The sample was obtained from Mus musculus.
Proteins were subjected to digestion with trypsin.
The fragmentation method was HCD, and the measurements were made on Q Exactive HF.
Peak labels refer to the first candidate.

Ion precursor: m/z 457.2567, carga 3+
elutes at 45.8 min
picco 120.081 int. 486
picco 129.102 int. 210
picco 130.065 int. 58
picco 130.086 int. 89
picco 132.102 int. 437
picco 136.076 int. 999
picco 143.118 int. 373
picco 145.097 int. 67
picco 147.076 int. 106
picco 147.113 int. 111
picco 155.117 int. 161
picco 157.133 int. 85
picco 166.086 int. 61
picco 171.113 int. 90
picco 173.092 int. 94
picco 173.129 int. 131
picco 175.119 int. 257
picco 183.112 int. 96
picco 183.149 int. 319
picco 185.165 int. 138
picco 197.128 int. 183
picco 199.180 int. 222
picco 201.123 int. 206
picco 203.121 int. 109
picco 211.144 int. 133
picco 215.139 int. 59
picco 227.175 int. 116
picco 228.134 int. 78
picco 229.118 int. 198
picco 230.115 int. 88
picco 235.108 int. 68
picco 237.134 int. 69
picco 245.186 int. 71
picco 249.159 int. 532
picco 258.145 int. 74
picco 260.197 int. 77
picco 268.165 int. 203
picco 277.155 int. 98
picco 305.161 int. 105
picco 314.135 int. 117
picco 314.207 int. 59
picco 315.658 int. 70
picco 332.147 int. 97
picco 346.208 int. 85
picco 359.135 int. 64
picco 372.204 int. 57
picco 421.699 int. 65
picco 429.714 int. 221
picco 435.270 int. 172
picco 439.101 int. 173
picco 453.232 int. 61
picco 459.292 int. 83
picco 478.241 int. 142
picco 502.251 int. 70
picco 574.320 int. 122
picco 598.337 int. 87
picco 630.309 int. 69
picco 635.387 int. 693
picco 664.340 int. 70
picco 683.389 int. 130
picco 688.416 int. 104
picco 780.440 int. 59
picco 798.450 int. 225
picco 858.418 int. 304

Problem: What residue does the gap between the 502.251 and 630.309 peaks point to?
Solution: Here the gap is 128.058, a match for glutamine (Q) with its residue mass of 128.059.

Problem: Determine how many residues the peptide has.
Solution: 13 amino acid residues.

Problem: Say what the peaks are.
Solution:
- 132.102: y1+
- 245.186: y2+
- 332.147: b3+
- 502.251: b5+
- 630.309: b6+
- 315.658: b6++
- 372.204: b7++
- 858.418: b8+
- 429.714: b8++
- 478.241: b9++
- 227.175: y2-H2O+
- 314.135: b3-H2O+

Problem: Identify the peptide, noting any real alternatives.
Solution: GHHVAQLDPLGIL
Probability correct: 0.99

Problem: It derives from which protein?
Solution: 2-oxoglutarate dehydrogenase complex component E1 (Ogdh, Q60597), residues 141 to 153 (shared; other genes: 1).